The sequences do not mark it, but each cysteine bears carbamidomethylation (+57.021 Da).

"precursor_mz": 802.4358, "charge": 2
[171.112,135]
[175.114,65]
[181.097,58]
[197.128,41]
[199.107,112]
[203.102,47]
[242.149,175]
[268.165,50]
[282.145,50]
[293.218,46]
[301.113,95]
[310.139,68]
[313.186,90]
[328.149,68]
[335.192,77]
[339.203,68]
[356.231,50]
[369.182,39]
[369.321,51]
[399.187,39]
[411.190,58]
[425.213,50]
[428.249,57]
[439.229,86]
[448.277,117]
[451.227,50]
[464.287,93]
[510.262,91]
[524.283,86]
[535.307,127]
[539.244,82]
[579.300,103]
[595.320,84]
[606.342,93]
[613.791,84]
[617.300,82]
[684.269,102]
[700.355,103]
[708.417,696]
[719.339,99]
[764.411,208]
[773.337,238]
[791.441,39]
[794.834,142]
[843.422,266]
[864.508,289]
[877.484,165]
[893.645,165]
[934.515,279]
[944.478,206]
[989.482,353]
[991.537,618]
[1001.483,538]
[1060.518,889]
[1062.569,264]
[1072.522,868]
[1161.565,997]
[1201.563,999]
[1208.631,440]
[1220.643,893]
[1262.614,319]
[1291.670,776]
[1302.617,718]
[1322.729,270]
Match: GLAAAGTAGGLGTASLTSK (prob. 99%)
Calculated mass: 1602.8577 Da
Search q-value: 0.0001
Protein: LrgB-like protein (CHLRE_09g394850v5, A0A2K3DD95)
Species: Chlamydomonas reinhardtii
Precursor neutral mass: 1602.857 Da
Order not fixed by the main ion series: G1-L2, G6-T7, G12-T13, T17-K19
What each peak is: b2 = 171.112; b3 = 242.149; b4 = 313.186; y3 = 335.192; y4 = 448.277; b7-18 = 524.283; y5 = 535.307; b8-18 = 595.320; y6 = 606.342; y8 = 764.411; y9 = 877.484; y10 = 934.515; y11 = 991.537; y12 = 1062.569; y14 = 1220.643; y15 = 1291.670

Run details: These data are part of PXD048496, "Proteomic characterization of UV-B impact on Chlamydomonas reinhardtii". Material from Chlamydomonas reinhardtii was analysed. Sample conditions: material: cells, membrane-enriched pellet; treatment: UV-B; time: 16 h; medium: High Salt Medium. Proteolytic enzyme: trypsin. The experiment used Q Exactive HF as its mass spectrometer.